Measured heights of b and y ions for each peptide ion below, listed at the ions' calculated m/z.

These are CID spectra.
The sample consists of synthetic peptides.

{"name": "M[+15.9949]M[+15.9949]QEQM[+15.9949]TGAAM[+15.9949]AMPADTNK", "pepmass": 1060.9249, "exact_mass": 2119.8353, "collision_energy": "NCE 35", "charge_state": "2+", "peak_mz": [362.203, 423.137, 477.230, 552.179, 568.757, 645.320, 647.792, 680.238, 721.310, 776.361, 827.273, 847.398, 849.860, 913.890, 928.321, 985.342, 994.433, 1127.417, 1136.507, 1193.529, 1274.452, 1294.577, 1345.489, 1441.612, 1476.530, 1569.671, 1644.620, 1698.713, 1759.646], "RelativeIntensity": [0.04, 0.04, 0.06, 0.04, 0.03, 1.00, 0.03, 0.03, 0.03, 0.14, 0.04, 0.13, 0.06, 0.15, 0.10, 0.11, 0.20, 0.08, 0.06, 0.14, 0.06, 0.13, 0.08, 0.06, 0.49, 0.03, 0.04, 0.03, 0.06], "ann": ["y3", "b3", "y4", "b4", "y11(2+)", "y6", "y13(2+)", "b5", "y14(2+)", "y7", "b6", "y8", "y16(2+)", "y17(2+)", "b7", "b8", "y9", "b10", "y11", "y12", "b11", "y13", "b12", "y14", "b13", "y15", "b15", "y16", "b16"]}

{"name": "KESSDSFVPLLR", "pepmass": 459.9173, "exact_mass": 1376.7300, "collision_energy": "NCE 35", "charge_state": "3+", "peak_mz": [249.674, 288.203, 299.208, 372.742, 391.172, 401.287, 432.209, 440.706, 498.340, 597.408, 634.268, 781.336, 880.405], "RelativeIntensity": [0.26, 0.02, 0.06, 0.01, 0.05, 0.03, 0.12, 1.00, 0.74, 0.04, 0.02, 0.20, 0.11], "ann": ["y4(2+)", "y2", "y5(2+)", "y6(2+)", "b7(2+)", "y3", "b4", "b8(2+)", "y4", "y5", "b6", "b7", "b8"]}

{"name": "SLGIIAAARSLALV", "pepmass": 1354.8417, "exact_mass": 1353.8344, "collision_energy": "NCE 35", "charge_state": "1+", "peak_mz": [555.350, 626.387, 658.425, 697.424, 800.499, 853.525, 871.536, 940.557, 984.620, 1053.641, 1097.704, 1124.679, 1154.726, 1237.763, 1267.810], "RelativeIntensity": [0.10, 0.04, 0.07, 0.09, 0.10, 0.59, 0.21, 0.07, 0.11, 0.12, 0.07, 0.30, 0.17, 1.00, 0.04], "ann": ["b6", "b7", "y6", "b8", "y8", "b9", "y9", "b10", "y10", "b11", "y11", "b12", "y12", "b13", "y13"]}

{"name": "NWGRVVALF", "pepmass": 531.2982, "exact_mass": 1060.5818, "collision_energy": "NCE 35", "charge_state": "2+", "peak_mz": [166.086, 279.170, 301.130, 350.207, 356.698, 358.151, 381.237, 392.217, 448.759, 449.276, 474.277, 514.252, 548.344, 613.320, 704.445, 712.389, 761.467, 783.426, 896.510], "RelativeIntensity": [0.13, 0.20, 0.14, 0.14, 0.01, 0.04, 0.02, 0.15, 1.00, 0.37, 0.09, 0.26, 0.03, 0.07, 0.07, 0.33, 0.37, 0.34, 0.31], "ann": ["y1", "y2", "b2", "y3", "b6(2+)", "b3", "y7(2+)", "b7(2+)", "b8(2+)", "y4", "y8(2+)", "b4", "y5", "b5", "y6", "b6", "y7", "b7", "b8"]}

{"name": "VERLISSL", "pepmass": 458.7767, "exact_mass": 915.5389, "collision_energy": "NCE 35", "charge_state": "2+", "peak_mz": [132.102, 219.134, 229.118, 306.166, 385.219, 393.229, 419.250, 498.303, 532.334, 611.388, 688.435, 698.420, 785.452, 817.478], "RelativeIntensity": [0.03, 0.22, 0.07, 0.37, 0.05, 0.14, 0.05, 0.08, 0.05, 1.00, 0.15, 0.38, 0.28, 0.03], "ann": ["y1", "y2", "b2", "y3", "b3", "b7(2+)", "y4", "b4", "y5", "b5", "y6", "b6", "b7", "y7"]}

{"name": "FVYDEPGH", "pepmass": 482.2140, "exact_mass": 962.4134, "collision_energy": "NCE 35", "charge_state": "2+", "peak_mz": [220.100, 247.144, 310.151, 359.146, 408.680, 410.207, 439.194, 525.234, 554.221, 654.277, 717.284, 816.352], "RelativeIntensity": [0.05, 0.33, 0.07, 0.05, 0.02, 0.06, 0.04, 0.03, 0.11, 0.03, 1.00, 0.02], "ann": ["y4(2+)", "b2", "y3", "y6(2+)", "y7(2+)", "b3", "y4", "b4", "y5", "b5", "y6", "y7"]}

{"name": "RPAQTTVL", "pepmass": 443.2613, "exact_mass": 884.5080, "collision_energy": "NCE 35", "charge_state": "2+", "peak_mz": [132.102, 231.170, 254.161, 328.180, 377.714, 433.266, 453.257, 554.305, 632.361, 655.352, 754.421], "RelativeIntensity": [0.09, 0.14, 0.07, 0.09, 1.00, 0.09, 0.07, 0.04, 0.02, 0.32, 0.65], "ann": ["y1", "y2", "b2", "b6(2+)", "b7(2+)", "y4", "b4", "b5", "y6", "b6", "b7"]}